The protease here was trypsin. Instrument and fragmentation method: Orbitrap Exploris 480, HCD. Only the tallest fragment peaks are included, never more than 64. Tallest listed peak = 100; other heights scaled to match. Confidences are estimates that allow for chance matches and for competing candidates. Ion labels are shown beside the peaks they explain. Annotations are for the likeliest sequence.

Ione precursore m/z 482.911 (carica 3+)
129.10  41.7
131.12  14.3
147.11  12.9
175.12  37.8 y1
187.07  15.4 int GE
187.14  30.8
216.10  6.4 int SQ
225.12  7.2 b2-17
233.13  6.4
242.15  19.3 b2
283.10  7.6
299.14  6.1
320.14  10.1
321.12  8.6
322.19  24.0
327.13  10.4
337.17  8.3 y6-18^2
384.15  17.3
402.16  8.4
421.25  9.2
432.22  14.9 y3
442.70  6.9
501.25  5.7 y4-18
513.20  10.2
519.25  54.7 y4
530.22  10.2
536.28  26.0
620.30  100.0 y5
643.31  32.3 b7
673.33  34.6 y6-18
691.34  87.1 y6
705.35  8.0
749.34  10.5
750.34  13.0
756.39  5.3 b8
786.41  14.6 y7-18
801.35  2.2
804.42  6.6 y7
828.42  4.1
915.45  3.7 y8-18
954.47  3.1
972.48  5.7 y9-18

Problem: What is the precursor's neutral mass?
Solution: Subtract 1.00728 from the m/z and multiply the result by 3: 1445.711 Da.

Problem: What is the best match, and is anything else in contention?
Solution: {"IQGSAGEIATSQER": "99%"}